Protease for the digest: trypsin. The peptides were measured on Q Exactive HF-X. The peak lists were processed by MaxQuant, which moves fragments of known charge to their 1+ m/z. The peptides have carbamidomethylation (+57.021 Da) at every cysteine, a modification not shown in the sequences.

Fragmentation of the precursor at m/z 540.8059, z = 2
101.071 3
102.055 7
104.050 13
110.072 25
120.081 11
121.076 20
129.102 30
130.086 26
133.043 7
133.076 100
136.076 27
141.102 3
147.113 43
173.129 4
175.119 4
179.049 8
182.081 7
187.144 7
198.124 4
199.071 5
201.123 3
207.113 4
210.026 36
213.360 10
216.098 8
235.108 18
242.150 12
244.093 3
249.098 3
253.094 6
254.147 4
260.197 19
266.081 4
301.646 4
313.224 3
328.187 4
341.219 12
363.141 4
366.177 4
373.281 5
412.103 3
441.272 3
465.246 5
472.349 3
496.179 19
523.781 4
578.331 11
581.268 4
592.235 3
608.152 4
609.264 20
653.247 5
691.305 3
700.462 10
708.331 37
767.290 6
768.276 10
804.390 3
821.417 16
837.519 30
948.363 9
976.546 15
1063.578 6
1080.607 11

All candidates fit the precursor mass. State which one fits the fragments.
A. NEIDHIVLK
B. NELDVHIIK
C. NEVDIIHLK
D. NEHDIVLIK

Answer: D

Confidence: very strong, 99%
Peaks accounted for: 147.113 y1, 708.331 b6, 837.519 y7, 129.102 y1-18, 130.086 y1-17, 110.072 imm(H), 609.264 b5, 260.197 y2, 496.179 b4, 821.417 b7, 1080.607 precursor, 700.462 y6, 216.098 a2, 102.055 imm(E), 465.246 internal-HDIV, 373.281 y3, 366.177 internal-HDI, 581.268 a5, 328.187 internal-DIV, 363.141 b3-18, 804.390 b7-17, 691.305 b6-17, 592.235 b5-17, 472.349 y4, 244.093 b2, 441.272 internal-DIVL